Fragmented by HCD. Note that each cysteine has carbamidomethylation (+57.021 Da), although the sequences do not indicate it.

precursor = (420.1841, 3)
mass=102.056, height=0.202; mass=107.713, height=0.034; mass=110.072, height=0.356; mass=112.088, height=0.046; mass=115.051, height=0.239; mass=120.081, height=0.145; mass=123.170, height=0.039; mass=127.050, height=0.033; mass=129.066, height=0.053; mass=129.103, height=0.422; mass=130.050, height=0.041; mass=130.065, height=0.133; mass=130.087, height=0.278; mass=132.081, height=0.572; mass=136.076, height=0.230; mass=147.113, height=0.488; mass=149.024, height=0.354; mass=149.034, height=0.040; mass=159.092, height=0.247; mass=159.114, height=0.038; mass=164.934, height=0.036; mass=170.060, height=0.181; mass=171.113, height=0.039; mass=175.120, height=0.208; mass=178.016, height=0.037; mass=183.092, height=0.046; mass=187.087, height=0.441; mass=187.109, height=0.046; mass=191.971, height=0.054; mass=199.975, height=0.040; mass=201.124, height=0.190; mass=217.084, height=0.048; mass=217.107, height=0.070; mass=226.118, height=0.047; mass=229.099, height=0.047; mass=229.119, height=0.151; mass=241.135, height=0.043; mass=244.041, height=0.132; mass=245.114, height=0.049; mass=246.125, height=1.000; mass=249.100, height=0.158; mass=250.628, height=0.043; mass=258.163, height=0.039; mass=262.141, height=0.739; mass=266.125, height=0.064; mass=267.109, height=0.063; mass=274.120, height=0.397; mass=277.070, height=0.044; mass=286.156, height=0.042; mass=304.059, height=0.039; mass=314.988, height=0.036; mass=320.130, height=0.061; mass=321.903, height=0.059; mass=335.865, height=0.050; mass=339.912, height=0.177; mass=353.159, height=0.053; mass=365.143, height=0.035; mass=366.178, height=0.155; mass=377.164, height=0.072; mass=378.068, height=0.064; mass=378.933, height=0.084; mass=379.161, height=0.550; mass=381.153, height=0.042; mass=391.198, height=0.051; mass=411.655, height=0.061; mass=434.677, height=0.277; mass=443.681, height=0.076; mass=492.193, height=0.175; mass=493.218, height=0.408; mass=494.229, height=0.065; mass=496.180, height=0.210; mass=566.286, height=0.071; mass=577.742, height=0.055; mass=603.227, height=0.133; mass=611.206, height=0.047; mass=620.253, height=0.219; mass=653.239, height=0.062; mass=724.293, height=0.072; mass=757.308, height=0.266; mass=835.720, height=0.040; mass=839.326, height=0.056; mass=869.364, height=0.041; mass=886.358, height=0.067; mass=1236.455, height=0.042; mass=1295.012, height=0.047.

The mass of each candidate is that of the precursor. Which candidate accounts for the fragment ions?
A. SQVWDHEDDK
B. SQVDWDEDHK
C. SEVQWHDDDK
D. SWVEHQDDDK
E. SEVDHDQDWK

Answer: D (SWVEHQDDDK).

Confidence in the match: 0.99
What each peak is:
| m/z | ion |
|---|---|
| 102.056 | immonium E |
| 110.072 | immonium H |
| 129.103 | y1-H2O |
| 130.087 | y1-NH3 |
| 147.113 | y1 |
| 159.092 | immonium W |
| 201.124 | VE-CO internal |
| 229.119 | VE internal |
| 245.114 | y2-NH3 |
| 246.125 | a2 |
| 249.100 | EH-H2O internal |
| 258.163 | WV-CO internal |
| 262.141 | y2 |
| 266.125 | HQ internal |
| 267.109 | EH internal |
| 274.120 | b2 |
| 286.156 | WV internal |
| 366.178 | VEH internal |
| 377.164 | y3 |
| 379.161 | y6 2+ |
| 381.153 | HQD internal |
| 434.677 | y7-H2O 2+ |
| 443.681 | y7 2+ |
| 492.193 | y4 |
| 493.218 | y8 2+ |
| 496.180 | HQDD internal |
| 577.742 | y9-NH3 2+ |
| 603.227 | y5-NH3 |
| 620.253 | y5 |
| 757.308 | y6 |
| 886.358 | y7 |